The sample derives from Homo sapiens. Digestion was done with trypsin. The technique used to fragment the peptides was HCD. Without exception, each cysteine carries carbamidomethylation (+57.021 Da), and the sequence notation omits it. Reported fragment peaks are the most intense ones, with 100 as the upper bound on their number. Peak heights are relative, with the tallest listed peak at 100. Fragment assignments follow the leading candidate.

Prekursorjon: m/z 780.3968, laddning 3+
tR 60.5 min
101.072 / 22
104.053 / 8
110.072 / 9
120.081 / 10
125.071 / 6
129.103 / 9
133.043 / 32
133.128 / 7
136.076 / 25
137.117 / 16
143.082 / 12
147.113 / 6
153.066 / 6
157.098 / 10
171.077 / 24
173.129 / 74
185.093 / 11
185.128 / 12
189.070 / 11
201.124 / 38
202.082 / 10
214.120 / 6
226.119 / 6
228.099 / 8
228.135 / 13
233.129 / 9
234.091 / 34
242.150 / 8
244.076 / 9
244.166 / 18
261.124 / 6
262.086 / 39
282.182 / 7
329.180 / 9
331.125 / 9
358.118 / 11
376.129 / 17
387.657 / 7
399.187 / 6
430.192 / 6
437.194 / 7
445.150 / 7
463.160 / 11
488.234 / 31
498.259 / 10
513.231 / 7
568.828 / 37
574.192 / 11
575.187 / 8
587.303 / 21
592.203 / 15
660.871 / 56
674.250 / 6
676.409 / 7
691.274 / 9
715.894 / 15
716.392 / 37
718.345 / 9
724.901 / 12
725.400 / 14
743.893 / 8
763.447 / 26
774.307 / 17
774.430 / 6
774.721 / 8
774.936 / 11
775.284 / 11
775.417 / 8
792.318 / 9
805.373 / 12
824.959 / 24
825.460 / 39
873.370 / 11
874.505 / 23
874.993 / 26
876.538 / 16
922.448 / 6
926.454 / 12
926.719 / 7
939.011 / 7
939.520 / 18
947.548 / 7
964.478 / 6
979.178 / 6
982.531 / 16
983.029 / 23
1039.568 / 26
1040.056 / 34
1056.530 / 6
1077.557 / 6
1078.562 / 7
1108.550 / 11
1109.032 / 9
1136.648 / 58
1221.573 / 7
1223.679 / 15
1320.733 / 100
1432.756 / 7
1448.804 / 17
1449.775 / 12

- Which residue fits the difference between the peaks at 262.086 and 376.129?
  The step is 114.043; asparagine (N) has residue mass 114.043 and matches it.

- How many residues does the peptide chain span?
  Residues: 20.

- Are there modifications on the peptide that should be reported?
  No, none.

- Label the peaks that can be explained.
  147.113 y1, 244.166 y2, 676.409 y5, 763.447 y6, 876.538 y7, 1136.648 y9, 568.828 y9^2, 1223.679 y10, 1320.733 y11, 660.871 y11^2, 1448.804 y12, 724.901 y12^2, 774.430 y13^2, 824.959 y14^2, 939.011 y16^2, 982.531 y17^2, 262.086 b2, 376.129 b3, 463.160 b4, 592.203 b5, 691.274 b6, 792.318 b7, 129.103 y1-18, 715.894 y12-18^2, 716.392 y12-17^2, 244.076 b2-18, 358.118 b3-18, 445.150 b4-18, 574.192 b5-18, 674.250 b6-17, 774.307 b7-18, 873.370 b8-18, 133.043 a1, 234.091 a2, 774.721 prec-17^3, 157.098 internal-PS-28, 173.129 internal-VT-28, 185.093 internal-PS, 201.124 internal-VT, 202.082 internal-NS, 226.119 internal-QP, 228.135 internal-VQ, 233.129 internal-PY-28, 261.124 internal-PY, 329.180 internal-TVQ, 331.125 internal-NSE, 430.192 internal-NSEV, 101.072 imm. Q, 136.076 imm. Y, 725.400 y12^2 iso1, 774.936 y13^2 iso1, 825.460 y14^2 iso1, 983.029 y17^2 iso1

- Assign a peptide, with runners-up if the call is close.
  CTNSEVTVQPSPYLSYRLPK [99%]

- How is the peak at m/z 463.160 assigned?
  At m/z 463.160 the ion is b4, which denotes the first 4 residues (CTNS), charge 1+.

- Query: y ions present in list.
  y1, y2, y5, y6, y7, y9, y10, y11, y12, y13, y14, y16 and y17.

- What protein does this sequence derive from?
  Translation initiation factor eIF2 assembly protein (CDC123, O75794), residues 289 to 308.

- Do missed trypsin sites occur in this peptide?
  Cleavage did not occur after R17; the total is 1.